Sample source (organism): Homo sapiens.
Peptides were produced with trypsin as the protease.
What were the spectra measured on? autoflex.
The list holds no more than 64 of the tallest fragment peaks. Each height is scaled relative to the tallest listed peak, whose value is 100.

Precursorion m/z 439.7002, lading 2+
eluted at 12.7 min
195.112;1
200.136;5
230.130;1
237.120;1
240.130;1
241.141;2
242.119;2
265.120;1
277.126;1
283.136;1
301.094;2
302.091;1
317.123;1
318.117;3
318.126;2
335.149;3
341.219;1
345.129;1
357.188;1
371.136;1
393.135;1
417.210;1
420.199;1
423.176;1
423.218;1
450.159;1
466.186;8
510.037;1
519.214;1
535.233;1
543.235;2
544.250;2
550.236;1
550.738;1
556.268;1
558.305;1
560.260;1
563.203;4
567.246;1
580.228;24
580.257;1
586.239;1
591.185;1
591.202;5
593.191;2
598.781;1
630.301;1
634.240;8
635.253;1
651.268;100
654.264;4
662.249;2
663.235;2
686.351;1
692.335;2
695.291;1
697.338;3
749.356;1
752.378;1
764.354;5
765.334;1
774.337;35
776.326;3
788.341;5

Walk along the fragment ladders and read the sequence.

A neutral mass of 877.386 Da follows from the precursor at m/z 439.7002 with charge 2+.

In the y series, reading runs from the C-terminus and begins at water plus a proton (19.018):
y2 335.149: +316.131 = possibly C(+57.02) + R
y3 466.186: +131.037 = M
y4 580.228: +114.042 = N
y5 651.268: +71.040 = A
y6 764.354: +113.086 = L/I
Final y -> MH+: 114.04 = N

Putting the steps together: NLANM[316.131]. This is not a full sequence. L stands for leucine or isoleucine, which have the same mass.

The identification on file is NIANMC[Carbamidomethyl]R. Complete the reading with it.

Gap 316.131 -> C[Carbamidomethyl]R (316.132)
Whole peptide: calculated 877.390 Da, measured 877.386.

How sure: 99%
Peak assignments:
mz,ion
200.136,a2
317.123,internal ANM
318.126,y2-17
335.149,y2
466.186,y3
544.250,b5
563.203,y4-17
580.228,y4
634.240,y5-17
651.268,y5
764.354,y6